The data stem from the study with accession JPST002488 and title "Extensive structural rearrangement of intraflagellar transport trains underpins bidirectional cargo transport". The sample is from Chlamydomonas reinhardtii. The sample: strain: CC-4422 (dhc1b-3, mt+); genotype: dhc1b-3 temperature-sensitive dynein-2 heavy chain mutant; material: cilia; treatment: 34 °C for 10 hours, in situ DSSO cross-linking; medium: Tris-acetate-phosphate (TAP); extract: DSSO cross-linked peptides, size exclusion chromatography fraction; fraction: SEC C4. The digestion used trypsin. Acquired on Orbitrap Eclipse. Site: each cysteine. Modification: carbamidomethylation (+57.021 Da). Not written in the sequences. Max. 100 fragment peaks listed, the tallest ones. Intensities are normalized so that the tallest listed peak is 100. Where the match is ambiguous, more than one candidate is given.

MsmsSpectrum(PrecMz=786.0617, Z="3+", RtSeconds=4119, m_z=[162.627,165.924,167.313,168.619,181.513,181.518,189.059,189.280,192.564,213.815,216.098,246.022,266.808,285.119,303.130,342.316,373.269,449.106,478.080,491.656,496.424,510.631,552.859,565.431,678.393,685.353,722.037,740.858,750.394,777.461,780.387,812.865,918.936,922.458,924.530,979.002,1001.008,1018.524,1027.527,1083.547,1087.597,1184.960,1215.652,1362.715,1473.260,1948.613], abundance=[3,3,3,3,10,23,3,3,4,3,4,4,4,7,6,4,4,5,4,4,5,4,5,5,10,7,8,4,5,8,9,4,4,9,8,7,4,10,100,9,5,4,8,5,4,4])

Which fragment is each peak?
{"y5": 678.393, "y6": 777.461, "y7": 924.530, "y8": 1087.597, "y9": 1215.652, "y10": 1362.715, "y11^2": 750.394, "y14^2": 922.458, "y15^2": 979.002, "y16^2": 1027.527, "y16^3": 685.353, "b3": 303.130, "y16-H2O^2": 1018.524, "b3-H2O": 285.119, "p-NH3^3": 780.387, "internal-SQ": 216.098}

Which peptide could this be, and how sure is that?
SSQPLTNEHFQYFVYQVLR (0.99)